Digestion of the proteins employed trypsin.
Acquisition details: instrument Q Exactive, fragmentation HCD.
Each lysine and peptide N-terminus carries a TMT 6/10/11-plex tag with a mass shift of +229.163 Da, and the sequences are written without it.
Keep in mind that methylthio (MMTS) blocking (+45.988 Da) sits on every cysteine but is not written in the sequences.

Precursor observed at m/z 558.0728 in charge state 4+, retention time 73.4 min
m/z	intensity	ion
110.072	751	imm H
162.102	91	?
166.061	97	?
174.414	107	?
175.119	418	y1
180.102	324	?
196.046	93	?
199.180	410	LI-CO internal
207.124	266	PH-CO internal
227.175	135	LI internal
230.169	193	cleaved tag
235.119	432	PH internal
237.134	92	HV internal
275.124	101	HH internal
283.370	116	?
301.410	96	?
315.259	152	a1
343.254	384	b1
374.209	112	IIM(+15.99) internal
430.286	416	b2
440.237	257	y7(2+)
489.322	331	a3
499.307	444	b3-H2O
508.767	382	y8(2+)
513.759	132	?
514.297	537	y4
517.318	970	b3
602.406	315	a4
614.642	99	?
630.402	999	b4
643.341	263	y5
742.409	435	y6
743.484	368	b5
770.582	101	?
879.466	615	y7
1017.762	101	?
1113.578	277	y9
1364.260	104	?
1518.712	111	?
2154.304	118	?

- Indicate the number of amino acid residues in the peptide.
  17 residues long.

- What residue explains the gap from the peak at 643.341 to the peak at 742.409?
  Measured gap 99.068 versus residue mass 99.068: a match to valine (V).

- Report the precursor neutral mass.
  2228.262 Da, i.e. (m/z − 1.00728) × 4.

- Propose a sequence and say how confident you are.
  LSSLIIIM(+15.99)PHHVEPLER
Confidence in the match: secure, 99%